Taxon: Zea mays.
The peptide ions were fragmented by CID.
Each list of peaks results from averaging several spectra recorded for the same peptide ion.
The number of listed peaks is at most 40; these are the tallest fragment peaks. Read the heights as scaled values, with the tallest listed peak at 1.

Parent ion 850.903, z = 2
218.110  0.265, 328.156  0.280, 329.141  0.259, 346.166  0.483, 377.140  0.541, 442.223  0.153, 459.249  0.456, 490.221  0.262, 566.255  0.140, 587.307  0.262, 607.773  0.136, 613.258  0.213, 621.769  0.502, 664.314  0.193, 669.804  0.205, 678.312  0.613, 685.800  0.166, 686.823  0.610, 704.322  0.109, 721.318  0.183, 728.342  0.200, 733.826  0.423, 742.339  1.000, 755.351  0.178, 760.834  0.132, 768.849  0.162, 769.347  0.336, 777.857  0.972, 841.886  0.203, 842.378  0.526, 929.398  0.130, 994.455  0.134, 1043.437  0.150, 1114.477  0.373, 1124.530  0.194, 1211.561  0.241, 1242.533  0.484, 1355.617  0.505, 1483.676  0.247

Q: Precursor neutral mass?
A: Result 1699.791 Da; calc: (m/z − 1.00728) × 2.

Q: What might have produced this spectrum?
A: FNDLSTNHNAQLQAQ (0.99)

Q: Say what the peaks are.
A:
218.110	y2+
328.156	y3-H2O+
329.141	y3-NH3+
346.166	y3+
377.140	b3+
442.223	y4-NH3+
459.249	y4+
490.221	b4+
587.307	y5+
613.258	b11-NH3++
621.769	b11++
669.804	b12-NH3++
733.826	b13-NH3++
742.339	b13++
755.351	y7-NH3+
768.849	b14-H2O++
769.347	b14-NH3++
777.857	b14++
841.886	prec-H2O++
842.378	prec-NH3++
929.398	b8+
1043.437	b9+
1114.477	b10+
1124.530	y10+
1211.561	y11+
1242.533	b11+
1355.617	b12+
1483.676	b13+

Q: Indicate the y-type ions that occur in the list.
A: y2, y3, y4, y5, y10 and y11.

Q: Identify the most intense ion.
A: That's b13++ at m/z 742.339, in other words the first 13 residues (FNDLSTNHNAQLQ), charge 2+.